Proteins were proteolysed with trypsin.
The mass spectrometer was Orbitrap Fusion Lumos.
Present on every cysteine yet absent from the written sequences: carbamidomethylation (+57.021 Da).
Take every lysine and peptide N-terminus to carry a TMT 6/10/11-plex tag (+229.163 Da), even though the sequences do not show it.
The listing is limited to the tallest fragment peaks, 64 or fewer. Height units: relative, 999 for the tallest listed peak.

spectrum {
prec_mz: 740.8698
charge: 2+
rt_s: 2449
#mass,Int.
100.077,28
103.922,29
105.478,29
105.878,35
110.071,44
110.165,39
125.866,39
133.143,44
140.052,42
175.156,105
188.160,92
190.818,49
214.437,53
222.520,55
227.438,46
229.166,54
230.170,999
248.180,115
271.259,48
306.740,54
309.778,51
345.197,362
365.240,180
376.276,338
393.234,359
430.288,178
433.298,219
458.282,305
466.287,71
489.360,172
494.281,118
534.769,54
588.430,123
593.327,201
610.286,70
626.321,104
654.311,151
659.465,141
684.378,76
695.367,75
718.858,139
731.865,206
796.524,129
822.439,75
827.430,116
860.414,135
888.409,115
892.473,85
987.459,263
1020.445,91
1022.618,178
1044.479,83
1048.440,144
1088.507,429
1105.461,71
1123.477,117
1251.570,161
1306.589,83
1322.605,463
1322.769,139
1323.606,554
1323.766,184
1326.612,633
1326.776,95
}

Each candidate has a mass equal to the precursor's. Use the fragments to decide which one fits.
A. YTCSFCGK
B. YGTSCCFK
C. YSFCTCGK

Result: A, YTCSFCGK. Looking at matched b and y ions, we get 12 for A, 4 for B and 8 for C.

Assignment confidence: near certain, 99%
Fragment matches: 376.276 [y1]; 433.298 [y2]; 593.327 [y3]; 827.430 [y5]; 987.459 [y6]; 1088.507 [y7]; 393.234 [b1]; 494.281 [b2]; 654.311 [b3]; 888.409 [b5]; 1048.440 [b6]; 1105.461 [b7]; 365.240 [a1]; 466.287 [a2]; 626.321 [a3]; 860.414 [a5]; 1020.445 [a6]; 731.865 [parent-H2O 2+]; 230.170 [cleaved tag]